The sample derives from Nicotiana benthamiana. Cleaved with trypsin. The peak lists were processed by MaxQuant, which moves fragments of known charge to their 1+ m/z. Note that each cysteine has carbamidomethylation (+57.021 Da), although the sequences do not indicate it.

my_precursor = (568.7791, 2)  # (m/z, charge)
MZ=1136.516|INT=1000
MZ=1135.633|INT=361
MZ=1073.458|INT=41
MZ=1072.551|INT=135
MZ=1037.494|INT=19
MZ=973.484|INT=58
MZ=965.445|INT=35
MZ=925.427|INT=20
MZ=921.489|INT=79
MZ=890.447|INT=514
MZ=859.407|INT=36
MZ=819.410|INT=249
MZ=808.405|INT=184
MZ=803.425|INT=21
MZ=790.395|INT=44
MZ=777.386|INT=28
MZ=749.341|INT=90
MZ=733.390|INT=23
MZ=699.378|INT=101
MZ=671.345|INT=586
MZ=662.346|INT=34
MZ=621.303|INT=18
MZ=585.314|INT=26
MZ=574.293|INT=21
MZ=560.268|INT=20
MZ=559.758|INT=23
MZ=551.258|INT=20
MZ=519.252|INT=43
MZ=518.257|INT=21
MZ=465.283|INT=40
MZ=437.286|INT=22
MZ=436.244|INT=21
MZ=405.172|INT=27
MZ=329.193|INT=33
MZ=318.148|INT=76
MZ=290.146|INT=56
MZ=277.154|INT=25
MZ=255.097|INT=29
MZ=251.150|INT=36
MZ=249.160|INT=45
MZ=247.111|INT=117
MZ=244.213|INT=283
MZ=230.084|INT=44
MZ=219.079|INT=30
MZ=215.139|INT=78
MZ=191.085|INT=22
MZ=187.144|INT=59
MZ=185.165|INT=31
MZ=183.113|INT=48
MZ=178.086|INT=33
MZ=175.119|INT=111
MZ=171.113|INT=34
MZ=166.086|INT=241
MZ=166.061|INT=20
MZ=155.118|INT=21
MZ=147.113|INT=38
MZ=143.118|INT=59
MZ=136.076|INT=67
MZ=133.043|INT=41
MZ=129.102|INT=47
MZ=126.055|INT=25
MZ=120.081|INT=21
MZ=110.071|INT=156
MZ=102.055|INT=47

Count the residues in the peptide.
10 residues long.

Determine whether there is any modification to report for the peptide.
Yes, it is modified: oxidation on M2.

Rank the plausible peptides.
1) VM(+15.99)AFSQQGPR [almost certain]

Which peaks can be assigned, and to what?
120.081: immonium F
175.119: y1
183.113: b2-CH4SO
247.111: b2
318.148: b3
329.193: y3
560.268: parent-NH3^2+
585.314: y5
819.410: y7
890.447: y8
973.484: y9-CH4SO

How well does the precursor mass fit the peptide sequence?
Taking 568.7795 as the calculated m/z, the error equals -0.7 ppm.

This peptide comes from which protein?
AT-hook motif nuclear-localized protein (LOC104214459, A0A1U7V2F8, Nicotiana sylvestris), residues 131 to 140 (other genes whose proteins hold it: 2).

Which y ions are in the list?
y1, y3, y5, y7 and y8.